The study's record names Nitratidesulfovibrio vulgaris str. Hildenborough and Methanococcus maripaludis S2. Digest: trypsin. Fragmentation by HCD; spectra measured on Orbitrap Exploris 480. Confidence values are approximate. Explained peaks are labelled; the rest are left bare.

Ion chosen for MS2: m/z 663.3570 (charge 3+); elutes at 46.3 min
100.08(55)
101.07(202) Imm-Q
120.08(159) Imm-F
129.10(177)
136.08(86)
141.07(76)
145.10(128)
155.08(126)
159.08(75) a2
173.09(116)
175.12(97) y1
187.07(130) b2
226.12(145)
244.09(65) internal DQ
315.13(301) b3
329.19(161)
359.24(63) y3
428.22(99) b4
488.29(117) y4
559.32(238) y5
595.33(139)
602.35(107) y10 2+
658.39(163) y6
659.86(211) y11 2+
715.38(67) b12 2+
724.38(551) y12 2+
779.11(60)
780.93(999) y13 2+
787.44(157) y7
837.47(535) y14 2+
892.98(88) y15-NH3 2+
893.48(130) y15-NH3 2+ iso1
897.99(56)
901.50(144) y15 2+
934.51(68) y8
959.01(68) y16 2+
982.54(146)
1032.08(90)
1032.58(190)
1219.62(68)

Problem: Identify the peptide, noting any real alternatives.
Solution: ADQLLEDRLFEVAEALR (confidence 99%)

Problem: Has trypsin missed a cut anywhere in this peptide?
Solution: 1, after R8.

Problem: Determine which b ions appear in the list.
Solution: b2, b3, b4 and b12.